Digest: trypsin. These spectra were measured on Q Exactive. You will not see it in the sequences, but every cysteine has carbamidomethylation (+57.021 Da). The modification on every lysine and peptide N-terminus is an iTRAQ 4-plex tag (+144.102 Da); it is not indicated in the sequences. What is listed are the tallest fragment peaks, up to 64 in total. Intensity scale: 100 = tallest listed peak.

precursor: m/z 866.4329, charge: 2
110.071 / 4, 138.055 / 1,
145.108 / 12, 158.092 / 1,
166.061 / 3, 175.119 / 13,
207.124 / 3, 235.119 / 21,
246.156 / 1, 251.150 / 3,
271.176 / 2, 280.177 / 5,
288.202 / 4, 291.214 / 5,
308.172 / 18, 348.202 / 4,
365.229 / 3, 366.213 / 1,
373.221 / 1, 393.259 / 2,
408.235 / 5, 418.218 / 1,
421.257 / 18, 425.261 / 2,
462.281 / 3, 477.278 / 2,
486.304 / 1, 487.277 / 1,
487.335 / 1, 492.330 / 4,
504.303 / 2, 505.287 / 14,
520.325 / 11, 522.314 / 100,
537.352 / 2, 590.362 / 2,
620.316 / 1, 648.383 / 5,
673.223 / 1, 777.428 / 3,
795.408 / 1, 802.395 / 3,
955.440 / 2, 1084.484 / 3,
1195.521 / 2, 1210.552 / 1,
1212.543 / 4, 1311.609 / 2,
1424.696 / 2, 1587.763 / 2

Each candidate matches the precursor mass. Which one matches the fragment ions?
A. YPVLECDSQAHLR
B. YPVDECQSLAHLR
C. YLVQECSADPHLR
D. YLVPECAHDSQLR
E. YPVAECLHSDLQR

YLVQECSADPHLR, labeled C. Count of matched b and y ions: 6 for A, 6 for B, 16 for C, 8 for D and 4 for E.

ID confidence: 0.99
Annotation:
* 175.12 = y1
* 288.20 = y2
* 425.26 = y3
* 522.31 = y4
* 795.41 = y7
* 955.44 = y8
* 1084.48 = y9
* 1212.54 = y10
* 1311.61 = y11
* 1424.70 = y12
* 308.17 = b1
* 421.26 = b2
* 520.33 = b3
* 648.38 = b4
* 777.43 = b5
* 1210.55 = b9
* 158.09 = y1-17
* 271.18 = y2-17
* 408.24 = y3-17
* 504.30 = y4-18
* 505.29 = y4-17
* 620.32 = y5-17
* 1195.52 = y10-17
* 280.18 = a1
* 393.26 = a2
* 492.33 = a3
* 207.12 = int PH-28
* 235.12 = int PH
* 251.15 = int HL
* 348.20 = int PHL
* 110.07 = imm H
* 145.11 = intact tag